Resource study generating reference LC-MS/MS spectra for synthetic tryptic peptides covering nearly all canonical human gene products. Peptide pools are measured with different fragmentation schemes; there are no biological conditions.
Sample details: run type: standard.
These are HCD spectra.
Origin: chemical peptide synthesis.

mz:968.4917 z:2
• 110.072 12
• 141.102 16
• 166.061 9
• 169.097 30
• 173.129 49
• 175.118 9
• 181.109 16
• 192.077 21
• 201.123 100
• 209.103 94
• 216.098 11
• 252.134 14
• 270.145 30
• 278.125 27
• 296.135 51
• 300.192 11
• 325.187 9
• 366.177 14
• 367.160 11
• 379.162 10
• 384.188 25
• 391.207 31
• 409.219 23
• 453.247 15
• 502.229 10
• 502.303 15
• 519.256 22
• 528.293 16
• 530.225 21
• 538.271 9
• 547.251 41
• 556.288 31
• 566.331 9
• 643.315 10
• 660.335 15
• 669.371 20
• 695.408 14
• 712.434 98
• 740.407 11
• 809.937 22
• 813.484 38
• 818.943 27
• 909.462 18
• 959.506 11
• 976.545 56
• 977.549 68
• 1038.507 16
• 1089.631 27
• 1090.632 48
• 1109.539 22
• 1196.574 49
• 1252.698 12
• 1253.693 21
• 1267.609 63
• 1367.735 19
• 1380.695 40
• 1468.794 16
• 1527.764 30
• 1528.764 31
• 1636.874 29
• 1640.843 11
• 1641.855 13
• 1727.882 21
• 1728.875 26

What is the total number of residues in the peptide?
Residues: 17.

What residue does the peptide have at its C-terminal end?
Arginine, written R.

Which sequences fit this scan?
{"AHSLFLASAEFC[+57.0215]NILSR": "confident, 99%"}

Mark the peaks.
110.072: imm H | 175.118: y1 | 181.109: a2 | 209.103: b2 | 278.125: b3-H2O | 296.135: b3 | 391.207: b4-H2O | 409.219: b4 | 528.293: a5 | 538.271: b5-H2O | 556.288: b5 | 669.371: b6 | 740.407: b7 | 909.462: y7 | 1038.507: y8 | 1109.539: y9 | 1196.574: y10 | 1267.609: y11 | 1380.695: y12 | 1527.764: y13 | 1528.764: y13 M+1 | 1640.843: y14 | 1641.855: y14 M+1 | 1727.882: y15 | 1728.875: y15 M+1
Likely co-fragmented peptide: SLVPATNYIYTPLNQLK (2+), giving 201.123: b2 | 300.192: b3 | 712.434: y6 | 813.484: y7 | 976.545: y8 | 1089.631: y9 | 1252.698: y10